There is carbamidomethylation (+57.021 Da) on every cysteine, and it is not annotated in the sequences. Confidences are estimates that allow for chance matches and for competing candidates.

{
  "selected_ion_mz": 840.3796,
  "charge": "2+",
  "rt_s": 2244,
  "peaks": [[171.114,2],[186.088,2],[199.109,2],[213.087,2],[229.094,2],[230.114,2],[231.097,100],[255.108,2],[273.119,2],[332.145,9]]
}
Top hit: ANSASANDLYNNLTPD
Posterior probability: 90%
Other contenders: none
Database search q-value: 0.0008
Protein: Soluble lytic murein transglycosylase SdpA (sdpA, A0A0H3C7P1)
Organism: Caulobacter vibrioides
Precursor neutral mass: 1678.745 Da
Cleavage: one end was not made by the enzyme
Marked peaks:
231.097,y2
332.145,y3
186.088,b2
273.119,b3
213.087,y2-H2O
255.108,b3-H2O
171.114,int TP-CO
199.109,int TP
229.094,int NN
230.114,int ASA

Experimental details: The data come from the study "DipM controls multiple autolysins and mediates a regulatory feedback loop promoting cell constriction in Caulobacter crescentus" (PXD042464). Organism: Caulobacter vibrioides. Conditions of this sample: strain: NA1000 derivative; material: cells; extract: anti-FLAG co-immunoprecipitation after formaldehyde crosslinking. Proteins were subjected to digestion with trypsin. Run on Q Exactive Plus, fragmented with HCD.